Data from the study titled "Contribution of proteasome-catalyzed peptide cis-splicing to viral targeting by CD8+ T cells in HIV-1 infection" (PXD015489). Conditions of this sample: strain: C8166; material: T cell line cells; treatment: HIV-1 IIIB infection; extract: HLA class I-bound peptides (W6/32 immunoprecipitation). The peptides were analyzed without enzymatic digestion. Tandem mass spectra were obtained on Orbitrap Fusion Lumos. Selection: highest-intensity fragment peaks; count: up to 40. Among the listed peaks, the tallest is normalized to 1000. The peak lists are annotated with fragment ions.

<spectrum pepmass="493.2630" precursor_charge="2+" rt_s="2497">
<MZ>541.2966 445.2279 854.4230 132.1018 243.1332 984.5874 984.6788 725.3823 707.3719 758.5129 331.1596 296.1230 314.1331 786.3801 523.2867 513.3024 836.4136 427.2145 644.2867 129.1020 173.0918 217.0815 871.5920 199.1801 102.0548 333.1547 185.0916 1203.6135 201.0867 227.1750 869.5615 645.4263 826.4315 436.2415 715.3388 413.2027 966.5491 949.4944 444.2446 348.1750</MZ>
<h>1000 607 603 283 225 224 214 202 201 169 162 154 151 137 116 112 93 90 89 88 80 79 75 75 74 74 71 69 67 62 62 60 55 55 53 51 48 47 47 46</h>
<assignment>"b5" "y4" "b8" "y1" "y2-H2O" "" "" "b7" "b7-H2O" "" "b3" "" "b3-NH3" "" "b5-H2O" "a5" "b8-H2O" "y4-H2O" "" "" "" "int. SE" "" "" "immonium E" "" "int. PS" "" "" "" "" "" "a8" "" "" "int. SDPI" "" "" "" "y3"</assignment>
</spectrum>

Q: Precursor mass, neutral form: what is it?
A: The m/z less the proton mass (1.00728), all multiplied by 2, is 984.511 Da.

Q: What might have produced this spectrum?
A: KSDPIPSEL, almost certain, 99%

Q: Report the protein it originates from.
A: Lysosomal-trafficking regulator (LYST, Q99698), residues 1044 to 1052.

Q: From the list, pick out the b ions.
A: b3, b5, b7 and b8.

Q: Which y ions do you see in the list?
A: y1, y3 and y4.

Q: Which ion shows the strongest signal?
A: The peak at m/z 541.2966 is b5: the first 5 residues (KSDPI), charge 1+.